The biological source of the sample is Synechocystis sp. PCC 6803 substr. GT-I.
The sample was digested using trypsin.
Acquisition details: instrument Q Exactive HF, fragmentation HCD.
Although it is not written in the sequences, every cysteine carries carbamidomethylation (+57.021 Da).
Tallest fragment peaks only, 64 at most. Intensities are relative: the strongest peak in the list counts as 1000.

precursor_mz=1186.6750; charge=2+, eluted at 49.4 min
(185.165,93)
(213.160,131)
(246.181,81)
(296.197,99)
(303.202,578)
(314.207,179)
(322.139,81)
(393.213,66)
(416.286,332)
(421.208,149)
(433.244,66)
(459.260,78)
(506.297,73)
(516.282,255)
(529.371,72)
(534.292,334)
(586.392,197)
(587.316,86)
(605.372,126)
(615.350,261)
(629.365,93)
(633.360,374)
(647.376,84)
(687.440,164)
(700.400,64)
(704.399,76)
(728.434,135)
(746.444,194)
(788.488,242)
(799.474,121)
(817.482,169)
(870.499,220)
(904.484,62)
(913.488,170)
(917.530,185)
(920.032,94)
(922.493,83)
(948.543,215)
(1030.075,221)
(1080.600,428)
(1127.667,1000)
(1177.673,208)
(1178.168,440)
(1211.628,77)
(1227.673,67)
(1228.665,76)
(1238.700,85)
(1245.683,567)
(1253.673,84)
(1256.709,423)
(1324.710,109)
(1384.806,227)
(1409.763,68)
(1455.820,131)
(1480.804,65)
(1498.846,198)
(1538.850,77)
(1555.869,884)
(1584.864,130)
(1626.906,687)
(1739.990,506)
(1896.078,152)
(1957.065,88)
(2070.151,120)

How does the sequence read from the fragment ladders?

Neutral mass 2371.335 Da (precursor m/z 1186.6750, 2+).

y ladder as read from the C-terminus, with water plus a proton (19.018) as the base:
y2 246.181: +227.163 = tentatively K + V, order unknown
y3 303.202: +57.021 = G
y4 416.286: +113.084 = L/I
y5 529.371: +113.085 = L/I
y6 586.392: +57.021 = G
y7 687.440: +101.048 = T
y8 788.488: +101.048 = T
y9 917.530: +129.042 = E
y11 1127.667: +210.137 = tentatively L/I + P, order unknown
y12 1256.709: +129.042 = E
y13 1384.806: +128.097 = K
y14 1498.846: +114.040 = N
y15 1555.869: +57.023 = G
y16 1626.906: +71.037 = A
y17 1739.990: +113.084 = L/I
y? 1896.078: +156.088 = tentatively R, or G + V, order unknown
Gap from the last y ion to MH+: 476.26 = an unresolved gap

b series (read from the N-terminus; start 1.007, a proton):
b2 213.160: +212.153 = tentatively L/I + V, order unknown
b3 314.207: +101.047 = T
b5 534.292: +220.085 = tentatively G + Y, order unknown
b6 633.360: +99.068 = V
b7 746.444: +113.084 = L/I
b8 817.482: +71.038 = A
b? 1245.683: +428.201 = an unresolved gap
b? 1455.820: +210.137 = tentatively L/I + P, order unknown
b? 1584.864: +129.044 = E
b? 1957.065: +372.201 = an unresolved gap
b? 2070.151: +113.086 = L/I
Delta (MH+ - H2O - last b): 284.18 = tentatively K + R, order unknown

Given the precursor mass, the b ion at 314.207 and the y ion at 1896.078 break bonds that are 163.07 apart: Y
Given the precursor mass, the b ion at 534.292 and the y ion at 1896.078 break bonds that are 57.02 apart: G

Combined: (212.153 Da)TYGVLAGNKE(210.137 Da)ETTGLLG(227.163 Da). These steps give only the mass of each gap. Read L as L or I.

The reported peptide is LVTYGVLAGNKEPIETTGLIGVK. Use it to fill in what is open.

212.153 Da is LV, whose residues add up to 212.152.
210.137 Da is PI, whose residues add up to 210.137.
227.163 Da is VK, whose residues add up to 227.163.
The peptide's calculated mass is 2371.336 Da.

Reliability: 0.99
Identified fragments: a2 at 185.165; b2 at 213.160; y2 at 246.181; b3-H2O at 296.197; y3 at 303.202; b3 at 314.207; int. TYG at 322.139; y4 at 416.286; int. VTYG at 421.208; int. YGVL at 433.244; b4-H2O at 459.260; a5 at 506.297; b5-H2O at 516.282; y5 at 529.371; b5 at 534.292; y6 at 586.392; b6-H2O at 615.350; b6 at 633.360; y7 at 687.440; b7-H2O at 728.434; b7 at 746.444; y8 at 788.488; b8-H2O at 799.474; b8 at 817.482; y17^2 at 870.499; b18-H2O^2 at 913.488; y9 at 917.530; y18^2 at 920.032; b18^2 at 922.493; y19^2 at 948.543; y20^2 at 1030.075; y21^2 at 1080.600; y11 at 1127.667; precursor-H2O^2 at 1177.673; precursor-NH3^2 at 1178.168; b12-H2O at 1227.673; b12-NH3 at 1228.665; y12-H2O at 1238.700; b12 at 1245.683; y12 at 1256.709; y13 at 1384.806; b14 at 1455.820; y14 at 1498.846; y15-NH3 at 1538.850; y15 at 1555.869; b15 at 1584.864; y16 at 1626.906; y17 at 1739.990; y19 at 1896.078; b19 at 1957.065; b20 at 2070.151